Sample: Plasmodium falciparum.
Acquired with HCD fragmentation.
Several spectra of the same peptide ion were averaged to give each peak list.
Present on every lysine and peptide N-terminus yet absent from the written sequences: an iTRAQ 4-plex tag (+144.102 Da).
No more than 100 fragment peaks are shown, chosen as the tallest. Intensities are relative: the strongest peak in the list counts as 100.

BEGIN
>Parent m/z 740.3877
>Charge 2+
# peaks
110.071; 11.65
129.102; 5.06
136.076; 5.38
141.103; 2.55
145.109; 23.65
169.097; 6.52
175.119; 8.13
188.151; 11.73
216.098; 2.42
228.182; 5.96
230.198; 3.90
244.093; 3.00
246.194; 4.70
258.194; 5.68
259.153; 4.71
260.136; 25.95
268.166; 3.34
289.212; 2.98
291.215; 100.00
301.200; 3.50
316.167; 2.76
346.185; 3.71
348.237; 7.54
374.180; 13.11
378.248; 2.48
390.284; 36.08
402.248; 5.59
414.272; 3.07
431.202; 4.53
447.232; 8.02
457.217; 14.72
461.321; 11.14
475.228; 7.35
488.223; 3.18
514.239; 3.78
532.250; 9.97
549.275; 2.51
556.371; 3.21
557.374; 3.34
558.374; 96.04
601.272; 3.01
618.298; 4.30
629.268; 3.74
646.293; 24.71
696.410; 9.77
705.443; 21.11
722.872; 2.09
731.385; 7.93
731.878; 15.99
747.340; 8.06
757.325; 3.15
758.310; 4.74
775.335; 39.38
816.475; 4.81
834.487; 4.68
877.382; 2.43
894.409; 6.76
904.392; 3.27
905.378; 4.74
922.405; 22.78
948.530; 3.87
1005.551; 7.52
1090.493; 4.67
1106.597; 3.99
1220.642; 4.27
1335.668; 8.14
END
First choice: DNTGNEFPAVK
How sure: 99%
PTMs: only the fixed ones
Calculated monoisotopic mass: 1478.7609 Da
Residues the ladder does not order: none
Assignments:
ion	m/z
internal PA-CO	141.103
cleaved tag	145.109
internal PA	169.097
internal NT	216.098
internal NE	244.093
b(1)	260.136
internal PAV	268.166
y(1)	291.215
internal FPA	316.167
a(2)	346.185
b(2)	374.180
y(2)	390.284
a(3)	447.232
b(3)-H2O	457.217
y(3)	461.321
b(3)	475.228
internal NEFP	488.223
b(4)-H2O	514.239
b(4)	532.250
y(4)	558.374
a(5)	618.298
b(5)-NH3	629.268
b(5)	646.293
y(5)	705.443
prec-H2O 2+	731.385
prec-NH3 2+	731.878
a(6)	747.340
b(6)-H2O	757.325
b(6)-NH3	758.310
b(6)	775.335
y(6)-H2O	816.475
y(6)	834.487
a(7)	894.409
b(7)-H2O	904.392
b(7)-NH3	905.378
b(7)	922.405
y(7)	948.530
y(8)	1005.551
b(9)	1090.493
y(9)	1106.597
y(10)	1220.642